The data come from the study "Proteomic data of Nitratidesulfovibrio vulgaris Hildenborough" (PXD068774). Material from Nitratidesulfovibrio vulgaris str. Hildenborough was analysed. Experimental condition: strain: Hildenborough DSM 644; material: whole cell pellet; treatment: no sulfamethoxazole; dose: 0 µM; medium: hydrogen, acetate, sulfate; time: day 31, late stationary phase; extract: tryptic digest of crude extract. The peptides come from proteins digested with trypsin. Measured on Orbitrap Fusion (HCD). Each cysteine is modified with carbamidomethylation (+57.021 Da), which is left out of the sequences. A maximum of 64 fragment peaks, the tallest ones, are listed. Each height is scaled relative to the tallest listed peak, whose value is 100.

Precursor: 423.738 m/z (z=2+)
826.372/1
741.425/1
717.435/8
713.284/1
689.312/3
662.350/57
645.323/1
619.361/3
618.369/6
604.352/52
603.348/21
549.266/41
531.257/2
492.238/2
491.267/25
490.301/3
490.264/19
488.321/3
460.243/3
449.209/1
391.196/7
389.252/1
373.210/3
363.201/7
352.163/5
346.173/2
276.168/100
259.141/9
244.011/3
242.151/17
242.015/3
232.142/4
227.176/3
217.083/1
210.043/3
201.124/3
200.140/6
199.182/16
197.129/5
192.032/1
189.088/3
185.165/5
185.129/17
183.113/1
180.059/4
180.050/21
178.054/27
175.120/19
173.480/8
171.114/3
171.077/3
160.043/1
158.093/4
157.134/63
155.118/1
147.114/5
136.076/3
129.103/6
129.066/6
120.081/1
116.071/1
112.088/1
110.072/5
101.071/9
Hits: {"AILGESTR": "99%"}
Modified residues: none; Formula: C35H63N11O13; Calculated monoisotopic mass: 845.4607 Da; Neutral mass: 845.461 Da
Annotation:
826.372/1 "unknown"
741.425/1 "unknown"
717.435/8 "unknown"
713.284/1 "unknown"
689.312/3 "unknown"
662.350/57 "y6"
645.323/1 "y6-17"
619.361/3 "unknown"
618.369/6 "unknown"
604.352/52 "unknown"
603.348/21 "unknown"
549.266/41 "y5"
531.257/2 "y5-18"
492.238/2 "y4"
491.267/25 "unknown"
490.301/3 "unknown"
490.264/19 "unknown"
488.321/3 "unknown"
460.243/3 "unknown"
449.209/1 "unknown"
391.196/7 "unknown"
389.252/1 "unknown"
373.210/3 "unknown"
363.201/7 "y3"
352.163/5 "unknown"
346.173/2 "y3-17"
276.168/100 "y2"
259.141/9 "y2-17"
244.011/3 "unknown"
242.151/17 "unknown"
242.015/3 "unknown"
232.142/4 "unknown"
227.176/3 "internal IL"
217.083/1 "internal ES"
210.043/3 "unknown"
201.124/3 "unknown"
200.140/6 "unknown"
199.182/16 "internal IL-28"
197.129/5 "unknown"
192.032/1 "unknown"
189.088/3 "internal ST"
185.165/5 "unknown"
185.129/17 "b2"
183.113/1 "unknown"
180.059/4 "unknown"
180.050/21 "unknown"
178.054/27 "unknown"
175.120/19 "y1"
173.480/8 "unknown"
171.114/3 "internal LG"
171.077/3 "internal ST-18"
160.043/1 "unknown"
158.093/4 "y1-17"
157.134/63 "a2"
155.118/1 "unknown"
147.114/5 "unknown"
136.076/3 "unknown"
129.103/6 "unknown"
129.066/6 "unknown"
120.081/1 "unknown"
116.071/1 "unknown"
112.088/1 "imm R-17"
110.072/5 "unknown"
101.071/9 "unknown"